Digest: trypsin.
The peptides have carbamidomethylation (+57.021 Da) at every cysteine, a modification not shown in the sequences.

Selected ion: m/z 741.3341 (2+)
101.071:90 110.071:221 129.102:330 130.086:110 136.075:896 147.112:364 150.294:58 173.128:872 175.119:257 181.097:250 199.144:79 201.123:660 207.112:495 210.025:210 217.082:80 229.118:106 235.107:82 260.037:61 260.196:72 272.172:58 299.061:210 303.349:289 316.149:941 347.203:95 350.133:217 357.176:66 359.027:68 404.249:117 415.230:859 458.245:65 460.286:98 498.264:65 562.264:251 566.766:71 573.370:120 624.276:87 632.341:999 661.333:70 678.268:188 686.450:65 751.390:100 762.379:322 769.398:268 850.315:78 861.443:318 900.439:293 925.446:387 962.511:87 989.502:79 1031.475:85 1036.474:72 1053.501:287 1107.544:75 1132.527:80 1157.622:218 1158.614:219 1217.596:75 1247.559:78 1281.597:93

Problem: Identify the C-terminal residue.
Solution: K, lysine.

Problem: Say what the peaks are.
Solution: 110.071 [immonium H], 129.102 [y1-H2O], 130.086 [y1-NH3], 136.075 [immonium Y], 147.112 [y1], 207.112 [a2], 235.107 [b2], 260.196 [y2], 350.133 [b3], 404.249 [y4], 566.766 [y10^2], 624.276 [y11^2], 632.341 [y6], 751.390 [y7-H2O], 769.398 [y7], 850.315 [b7], 900.439 [y8], 1031.475 [y9], 1132.527 [y10], 1247.559 [y11]

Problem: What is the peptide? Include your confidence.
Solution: YADTMMHPMGSIK (prob. 99%)

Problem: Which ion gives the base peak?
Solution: The ion y6 accounts for m/z 632.341: the last 6 residues (PMGSIK), charge 1+.